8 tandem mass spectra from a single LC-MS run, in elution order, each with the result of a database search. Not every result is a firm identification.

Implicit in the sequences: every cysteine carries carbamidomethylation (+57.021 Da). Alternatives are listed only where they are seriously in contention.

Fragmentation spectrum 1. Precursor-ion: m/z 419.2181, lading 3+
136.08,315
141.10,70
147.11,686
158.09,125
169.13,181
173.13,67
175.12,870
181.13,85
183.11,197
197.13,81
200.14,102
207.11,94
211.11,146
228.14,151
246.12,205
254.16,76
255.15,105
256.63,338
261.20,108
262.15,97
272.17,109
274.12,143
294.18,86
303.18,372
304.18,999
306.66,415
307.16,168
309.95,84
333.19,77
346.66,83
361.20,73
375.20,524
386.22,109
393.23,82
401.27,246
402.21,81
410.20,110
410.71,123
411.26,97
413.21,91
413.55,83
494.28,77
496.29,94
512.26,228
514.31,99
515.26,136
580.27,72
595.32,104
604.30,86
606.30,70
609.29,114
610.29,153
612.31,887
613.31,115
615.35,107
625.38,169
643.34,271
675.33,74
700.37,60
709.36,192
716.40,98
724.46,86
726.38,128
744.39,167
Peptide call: [+42.0106]-RLTTETHAER
Certainty: weak
Peak annotations: y(1) = 175.12 | y(3) = 375.20 | y(4) = 512.26 | y(4)(2+) = 256.63 | y(5) = 613.31 | y(5)(2+) = 307.16 | b(4) = 514.31 | b(5) = 643.34 | b(6) = 744.39 | y(1)-NH3 = 158.09 | b(4)-H2O = 496.29 | b(6)-H2O = 726.38 | a(6) = 716.40

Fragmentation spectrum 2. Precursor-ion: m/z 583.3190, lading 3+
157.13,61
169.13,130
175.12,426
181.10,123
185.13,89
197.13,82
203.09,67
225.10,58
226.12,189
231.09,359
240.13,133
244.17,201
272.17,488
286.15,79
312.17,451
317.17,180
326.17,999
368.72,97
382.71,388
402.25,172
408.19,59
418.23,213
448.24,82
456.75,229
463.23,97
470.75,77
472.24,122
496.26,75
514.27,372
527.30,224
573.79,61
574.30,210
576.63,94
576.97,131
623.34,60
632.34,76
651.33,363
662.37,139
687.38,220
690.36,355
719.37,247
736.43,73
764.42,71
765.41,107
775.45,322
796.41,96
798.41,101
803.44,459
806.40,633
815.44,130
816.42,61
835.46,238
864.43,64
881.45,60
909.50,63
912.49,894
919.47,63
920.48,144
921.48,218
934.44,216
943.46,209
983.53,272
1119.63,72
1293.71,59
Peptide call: RAGAASHLAPQLGDVQR as its M+1 isotope
Certainty: very strong
Peak annotations: y(1) = 175.12 | y(3) = 402.25 | y(5) = 574.30 | y(6) = 687.38 | y(7) = 815.44 | y(8) = 912.49 | y(8)(2+) = 456.75 | y(9) = 983.53 | b(6) = 514.27 | b(7) = 651.33 | b(7)(2+) = 326.17 | b(8) = 764.42 | b(8)(2+) = 382.71 | b(9) = 835.46 | b(9)(2+) = 418.23 | y(2)-NH3 = 286.15 | y(7)-NH3 = 798.41 | y(8)-NH3(2+) = 448.24 | b(6)-H2O = 496.26 | b(7)-H2O(2+) = 317.17 | a(7) = 623.34 | int LA-CO = 157.13 | int LA = 185.13 | int SH = 225.10 | int PQ = 226.12

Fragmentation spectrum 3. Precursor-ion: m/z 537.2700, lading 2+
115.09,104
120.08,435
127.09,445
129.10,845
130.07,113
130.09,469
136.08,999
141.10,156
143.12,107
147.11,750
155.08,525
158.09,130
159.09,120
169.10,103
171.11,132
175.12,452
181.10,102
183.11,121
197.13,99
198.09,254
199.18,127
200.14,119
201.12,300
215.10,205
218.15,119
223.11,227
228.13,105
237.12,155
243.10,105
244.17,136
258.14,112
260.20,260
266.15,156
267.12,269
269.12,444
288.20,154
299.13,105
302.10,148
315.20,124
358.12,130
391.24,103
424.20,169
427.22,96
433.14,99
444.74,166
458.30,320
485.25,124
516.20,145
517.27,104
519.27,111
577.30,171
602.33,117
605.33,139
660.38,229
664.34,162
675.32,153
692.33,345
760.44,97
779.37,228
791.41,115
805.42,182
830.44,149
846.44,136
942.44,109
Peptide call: [+26.0157]-AGNIDADMLK
Certainty: strong
Peak annotations: y(1) = 147.11 | y(2) = 260.20 | y(3) = 391.24 | y(5) = 577.30 | y(6) = 692.33 | y(7) = 805.42 | b(2) = 155.08 | b(3) = 269.12 | y(1)-H2O = 129.10 | y(1)-NH3 = 130.09 | a(2) = 127.09 | int DAD = 302.10 | int DADM = 433.14

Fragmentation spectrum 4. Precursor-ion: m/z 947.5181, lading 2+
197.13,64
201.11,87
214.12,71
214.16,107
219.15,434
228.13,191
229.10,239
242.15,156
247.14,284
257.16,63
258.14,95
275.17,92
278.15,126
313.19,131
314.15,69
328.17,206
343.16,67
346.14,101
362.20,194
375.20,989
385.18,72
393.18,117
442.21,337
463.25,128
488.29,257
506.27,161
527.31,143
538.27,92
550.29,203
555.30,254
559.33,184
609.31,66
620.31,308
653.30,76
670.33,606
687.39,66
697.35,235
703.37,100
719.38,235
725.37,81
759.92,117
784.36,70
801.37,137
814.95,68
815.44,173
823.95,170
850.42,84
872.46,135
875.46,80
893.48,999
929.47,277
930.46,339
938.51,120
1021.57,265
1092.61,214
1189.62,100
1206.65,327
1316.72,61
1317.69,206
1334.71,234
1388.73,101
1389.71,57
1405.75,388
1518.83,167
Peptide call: FVQLAQNAKPVFSTSQK as its M+1 isotope
Certainty: very strong
Peak annotations: y(2) = 275.17 | y(3) = 362.20 | y(4) = 463.25 | y(5) = 550.29 | y(6) = 697.35 | y(8) = 893.48 | y(9) = 1021.57 | y(10) = 1092.61 | y(11) = 1206.65 | y(12) = 1334.71 | y(13) = 1405.75 | y(13)(2+) = 703.37 | y(14) = 1518.83 | y(14)(2+) = 759.92 | y(15)(2+) = 823.95 | b(2) = 247.14 | b(3) = 375.20 | b(4) = 488.29 | b(5) = 559.33 | b(6) = 687.39 | b(8) = 872.46 | y(2)-H2O = 257.16 | y(2)-NH3 = 258.14 | y(8)-H2O = 875.46 | y(11)-NH3 = 1189.62 | y(12)-NH3 = 1317.69 | y(13)-NH3 = 1388.73 | y(15)-H2O(2+) = 814.95 | y(15)-NH3(2+) = 815.44 | a(2) = 219.15 | precursor-NH3(2+) = 938.51 | int PV = 197.13 | int QL-CO = 214.16 | int VQ = 228.13 | int QL = 242.15 | int QLA = 313.19 | int AQN = 314.15 | int AQNA = 385.18

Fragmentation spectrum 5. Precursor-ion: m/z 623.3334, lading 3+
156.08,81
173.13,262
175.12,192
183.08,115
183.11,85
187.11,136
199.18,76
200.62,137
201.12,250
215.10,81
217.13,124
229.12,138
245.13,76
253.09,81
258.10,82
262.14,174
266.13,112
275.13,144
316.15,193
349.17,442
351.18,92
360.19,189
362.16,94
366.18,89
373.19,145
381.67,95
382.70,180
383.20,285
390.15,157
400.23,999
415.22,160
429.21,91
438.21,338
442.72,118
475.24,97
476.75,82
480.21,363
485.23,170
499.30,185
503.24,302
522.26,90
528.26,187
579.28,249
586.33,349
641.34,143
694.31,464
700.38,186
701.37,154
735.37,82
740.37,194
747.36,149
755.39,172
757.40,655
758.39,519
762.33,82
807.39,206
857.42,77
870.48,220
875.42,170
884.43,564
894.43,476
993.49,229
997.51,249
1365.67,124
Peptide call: YVHQLNELLGNSVPAGR as its M+1 isotope
Certainty: very strong
Peak annotations: y(1) = 175.12 | y(4) = 400.23 | y(4)(2+) = 200.62 | y(5) = 499.30 | y(6) = 586.33 | y(7) = 700.38 | y(8) = 757.40 | y(9) = 870.48 | b(4) = 528.26 | b(5) = 641.34 | b(6) = 755.39 | b(7) = 884.43 | b(7)(2+) = 442.72 | b(8) = 997.51 | y(4)-NH3 = 383.20 | y(8)-NH3 = 740.37 | b(2)-H2O = 245.13

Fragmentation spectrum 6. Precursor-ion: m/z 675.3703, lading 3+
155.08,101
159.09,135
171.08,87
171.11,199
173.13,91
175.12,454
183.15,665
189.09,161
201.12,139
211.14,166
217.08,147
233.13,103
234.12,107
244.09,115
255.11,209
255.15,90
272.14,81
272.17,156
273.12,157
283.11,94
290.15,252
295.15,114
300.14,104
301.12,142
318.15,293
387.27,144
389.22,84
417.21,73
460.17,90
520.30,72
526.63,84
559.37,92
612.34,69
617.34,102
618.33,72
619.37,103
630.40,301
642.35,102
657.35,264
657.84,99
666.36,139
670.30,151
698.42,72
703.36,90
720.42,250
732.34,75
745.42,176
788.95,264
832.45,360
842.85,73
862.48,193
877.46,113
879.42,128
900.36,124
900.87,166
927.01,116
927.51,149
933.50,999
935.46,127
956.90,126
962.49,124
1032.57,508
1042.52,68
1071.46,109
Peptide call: VAEFHTELERLPVDVIR as its M+1 isotope
Certainty: strong
Peak annotations: y(1) = 175.12 | y(3) = 387.27 | y(6) = 698.42 | y(12)(2+) = 720.42 | y(13)(2+) = 788.95 | y(14)(2+) = 862.48 | y(15)(2+) = 927.01 | y(15)(3+) = 618.33 | b(2) = 171.11 | b(12)-NH3(2+) = 703.36 | y(15)(2+) 13C = 927.51

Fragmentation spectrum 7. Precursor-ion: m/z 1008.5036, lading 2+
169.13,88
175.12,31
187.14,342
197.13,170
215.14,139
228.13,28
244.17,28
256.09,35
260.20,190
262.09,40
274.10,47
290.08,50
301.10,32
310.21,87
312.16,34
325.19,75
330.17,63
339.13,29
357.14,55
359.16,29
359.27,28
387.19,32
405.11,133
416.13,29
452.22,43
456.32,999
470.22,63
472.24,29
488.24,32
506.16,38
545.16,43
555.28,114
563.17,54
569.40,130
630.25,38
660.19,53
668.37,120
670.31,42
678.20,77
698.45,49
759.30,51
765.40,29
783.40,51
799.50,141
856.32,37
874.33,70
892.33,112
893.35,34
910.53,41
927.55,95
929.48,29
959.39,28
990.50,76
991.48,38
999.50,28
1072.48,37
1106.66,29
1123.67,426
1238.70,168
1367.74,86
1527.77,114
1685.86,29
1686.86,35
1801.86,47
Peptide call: TLDGTCEDPVQTEIPVIK as its M+1 isotope
Certainty: very strong
Peak annotations: y(2) = 260.20 | y(3) = 359.27 | y(4) = 456.32 | y(5) = 569.40 | y(6) = 698.45 | y(7) = 799.50 | y(8) = 927.55 | y(10) = 1123.67 | y(11) = 1238.70 | y(12) = 1367.74 | y(13) = 1527.77 | y(15) = 1685.86 | b(2) = 215.14 | b(3) = 330.17 | b(4) = 387.19 | b(5) = 488.24 | b(8) = 892.33 | y(8)-NH3 = 910.53 | y(10)-NH3 = 1106.66 | b(2)-H2O = 197.13 | b(3)-H2O = 312.16 | b(5)-H2O = 470.22 | b(6)-H2O = 630.25 | b(7)-H2O = 759.30 | b(8)-H2O = 874.33 | a(2) = 187.14 | precursor-NH3(2+) = 999.50 | int VQ = 228.13 | int DGT-H2O = 256.09 | int TC = 262.09 | int DGT = 274.10 | int CE = 290.08 | int IPV = 310.21 | int PVQ = 325.19 | int CED = 405.11 | int QTEI = 472.24 | int PVQTE = 555.28 | int PVQTEI = 668.37 | y(15) 13C = 1686.86

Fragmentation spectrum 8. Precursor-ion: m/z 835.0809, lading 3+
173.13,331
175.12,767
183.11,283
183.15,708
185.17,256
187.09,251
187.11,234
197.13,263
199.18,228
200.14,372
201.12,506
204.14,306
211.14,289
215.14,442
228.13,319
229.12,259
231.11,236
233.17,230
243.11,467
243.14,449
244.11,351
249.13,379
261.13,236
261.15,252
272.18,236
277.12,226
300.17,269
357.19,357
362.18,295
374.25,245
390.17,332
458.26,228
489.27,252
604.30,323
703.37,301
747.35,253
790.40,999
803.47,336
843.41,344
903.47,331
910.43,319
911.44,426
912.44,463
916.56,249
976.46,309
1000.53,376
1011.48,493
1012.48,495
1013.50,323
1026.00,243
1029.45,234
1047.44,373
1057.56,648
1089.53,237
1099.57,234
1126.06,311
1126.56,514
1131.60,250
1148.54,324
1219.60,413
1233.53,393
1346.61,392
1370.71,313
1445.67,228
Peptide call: EFDFIEHEWLVGPISVDDGIGK as its M+1 isotope
Certainty: very strong
Peak annotations: y(2) = 204.14 | y(5) = 489.27 | y(6) = 604.30 | y(7) = 703.37 | y(8) = 790.40 | y(10) = 1000.53 | y(11) = 1057.56 | b(2) = 277.12 | b(8) = 1047.44 | b(9) = 1233.53 | b(10) = 1346.61 | b(11) = 1445.67 | y(2)-NH3 = 187.11 | a(2) = 249.13 | int GIG = 228.13

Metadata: Species sampled: Bombyx mori. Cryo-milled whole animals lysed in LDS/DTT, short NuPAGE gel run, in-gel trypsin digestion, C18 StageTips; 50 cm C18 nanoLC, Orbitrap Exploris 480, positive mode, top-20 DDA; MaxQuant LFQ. Digestion was done with trypsin. MS/MS on Orbitrap Exploris 480, fragmentation by HCD.